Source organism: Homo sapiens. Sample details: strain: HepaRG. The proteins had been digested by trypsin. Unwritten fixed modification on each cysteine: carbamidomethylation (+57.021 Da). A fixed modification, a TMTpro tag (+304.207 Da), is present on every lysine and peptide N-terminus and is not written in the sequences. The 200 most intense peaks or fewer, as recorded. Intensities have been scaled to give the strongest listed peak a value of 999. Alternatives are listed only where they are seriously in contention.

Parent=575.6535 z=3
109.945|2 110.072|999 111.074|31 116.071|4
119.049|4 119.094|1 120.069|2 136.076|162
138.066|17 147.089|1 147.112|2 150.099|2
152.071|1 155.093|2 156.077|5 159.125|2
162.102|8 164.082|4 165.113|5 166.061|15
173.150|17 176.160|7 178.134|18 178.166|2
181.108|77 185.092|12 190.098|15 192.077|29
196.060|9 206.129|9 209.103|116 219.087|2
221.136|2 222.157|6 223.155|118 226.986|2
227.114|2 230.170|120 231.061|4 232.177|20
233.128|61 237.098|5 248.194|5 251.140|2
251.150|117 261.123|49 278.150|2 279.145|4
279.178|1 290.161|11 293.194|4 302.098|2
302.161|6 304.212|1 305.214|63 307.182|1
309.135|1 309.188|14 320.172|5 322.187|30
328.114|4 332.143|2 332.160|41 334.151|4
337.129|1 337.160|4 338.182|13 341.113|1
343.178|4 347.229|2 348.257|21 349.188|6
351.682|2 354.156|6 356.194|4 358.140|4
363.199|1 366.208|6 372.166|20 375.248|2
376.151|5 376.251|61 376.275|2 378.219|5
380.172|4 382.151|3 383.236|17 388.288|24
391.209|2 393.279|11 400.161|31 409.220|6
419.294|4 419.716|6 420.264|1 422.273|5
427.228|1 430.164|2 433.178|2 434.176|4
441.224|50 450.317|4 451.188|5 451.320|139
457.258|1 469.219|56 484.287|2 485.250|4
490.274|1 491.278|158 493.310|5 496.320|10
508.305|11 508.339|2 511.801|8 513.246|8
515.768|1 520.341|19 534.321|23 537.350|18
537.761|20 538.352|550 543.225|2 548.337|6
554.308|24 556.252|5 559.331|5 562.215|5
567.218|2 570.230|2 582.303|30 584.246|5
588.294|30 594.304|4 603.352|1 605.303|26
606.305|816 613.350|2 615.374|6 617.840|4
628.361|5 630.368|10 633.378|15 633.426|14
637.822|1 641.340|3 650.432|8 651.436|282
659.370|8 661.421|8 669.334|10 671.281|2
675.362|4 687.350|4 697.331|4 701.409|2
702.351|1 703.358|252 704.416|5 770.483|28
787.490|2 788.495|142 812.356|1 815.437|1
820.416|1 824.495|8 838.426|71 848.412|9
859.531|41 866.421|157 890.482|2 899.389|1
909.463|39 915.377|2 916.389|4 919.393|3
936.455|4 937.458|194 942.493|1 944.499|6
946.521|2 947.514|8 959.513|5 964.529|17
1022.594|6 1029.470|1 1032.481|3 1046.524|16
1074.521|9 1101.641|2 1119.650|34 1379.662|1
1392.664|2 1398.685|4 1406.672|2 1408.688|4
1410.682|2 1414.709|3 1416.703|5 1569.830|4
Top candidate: ADDPYAHLSK
Conf.: confident, 99%
Could also be: n/a
Modifications: only the fixed ones
Monoisotopic mass: 1723.9390 Da
Error: -0.2 ppm
Explained intensity: 84%
Protein: ATP-binding cassette sub-family F member 1 (ABCF1, Q8NE71)
Protein positions: 246-255
Organism: Homo sapiens
Precursor neutral mass: 1723.939 Da
Fragment ions: 451.320 y1; 538.352 y2; 651.436 y3; 788.495 y4; 859.531 y5; 1022.594 y6; 511.801 y6^2; 1119.650 y7; 617.840 y8^2; 376.251 b1; 491.278 b2; 606.305 b3; 703.358 b4; 866.421 b5; 937.458 b6; 1074.521 b7; 537.761 b7^2; 594.304 b8^2; 637.822 b9^2; 520.341 y2-H2O; 633.426 y3-H2O; 770.483 y4-H2O; 1101.641 y7-H2O; 588.294 b3-H2O; 848.412 b5-H2O; 348.257 a1; 675.362 a4; 838.426 a5; 909.463 a6; 1046.524 a7; 181.108 int. AH-CO; 209.103 int. AH; 223.155 int. HL-CO; 231.061 int. DD; 233.128 int. PY-CO; 251.150 int. HL; 261.123 int. PY; 320.172 int. HLS-H2O; 322.187 int. AHL; 328.114 int. DDP; 332.160 int. PYA; 338.182 int. HLS; 372.166 int. YAH; 376.151 int. DPY; 409.220 int. AHLS; 469.219 int. PYAH; 485.250 int. YAHL; 582.303 int. PYAHL; 669.334 int. PYAHLS; 110.072 imm H; 136.076 imm Y; 305.214 whole tag; 111.074 imm H 13C